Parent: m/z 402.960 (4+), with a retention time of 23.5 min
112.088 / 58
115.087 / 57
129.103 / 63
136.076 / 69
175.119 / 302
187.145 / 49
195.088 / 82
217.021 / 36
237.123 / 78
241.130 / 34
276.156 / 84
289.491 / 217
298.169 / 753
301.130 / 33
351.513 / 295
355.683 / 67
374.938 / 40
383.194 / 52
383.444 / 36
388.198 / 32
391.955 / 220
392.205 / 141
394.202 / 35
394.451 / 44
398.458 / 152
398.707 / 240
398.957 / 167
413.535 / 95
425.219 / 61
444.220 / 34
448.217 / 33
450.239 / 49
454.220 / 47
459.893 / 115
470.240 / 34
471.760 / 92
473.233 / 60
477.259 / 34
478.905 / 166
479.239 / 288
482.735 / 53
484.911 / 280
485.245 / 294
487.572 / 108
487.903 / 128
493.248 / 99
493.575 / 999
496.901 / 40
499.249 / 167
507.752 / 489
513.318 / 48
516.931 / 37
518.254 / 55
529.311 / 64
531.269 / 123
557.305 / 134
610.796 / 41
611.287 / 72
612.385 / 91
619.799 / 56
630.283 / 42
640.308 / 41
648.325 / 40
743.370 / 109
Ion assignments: 175.119 y1 | 298.169 y4 2+ | 355.683 y5 2+ | 289.491 y6 3+ | 351.513 y8 3+ | 619.799 y10 2+ | 413.535 y10 3+ | 499.249 y12 3+ | 557.305 b5 | 743.370 b7 | 450.239 b8 2+ | 507.752 b9 2+ | 478.905 b12 3+ | 477.259 y3-NH3 | 425.219 y6-NH3 2+ | 482.735 y7-NH3 2+ | 518.254 y8-NH3 2+ | 610.796 y10-H2O 2+ | 611.287 y10-NH3 2+ | 187.145 a2 | 529.311 a5 | 398.458 p-H2O 4+ | 398.707 p-NH3 4+ | 444.220 internal-TRGE | 112.088 imm(R-NH3) | 136.076 imm(Y) | 398.957 p-NH3 4+ iso1 | 479.239 b12 3+ iso1
Best hit: LTRGEADRDTYRR, 0.99
Mods: none
Molecular formula: C65H109N25O23
Backbone bonds with an ion: 7 of 12
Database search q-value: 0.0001
Neutral mass: 1607.811 Da
Residues the ladder does not order: T2-R3, G4-E5, A6-D7, T10-R12

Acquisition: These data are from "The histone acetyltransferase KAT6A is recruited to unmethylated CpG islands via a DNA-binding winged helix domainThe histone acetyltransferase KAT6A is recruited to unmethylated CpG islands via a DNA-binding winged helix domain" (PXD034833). Derived from Homo sapiens. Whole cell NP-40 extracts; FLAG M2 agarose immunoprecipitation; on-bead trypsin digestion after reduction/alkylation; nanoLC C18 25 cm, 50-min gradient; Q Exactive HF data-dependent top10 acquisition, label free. Recorded for this sample: strain: HEK293; material: cells; extract: FLAG immunoprecipitation. The protein sample was treated with trypsin for digestion. Instrument used: Q Exactive HF. Fragmentation used: HCD.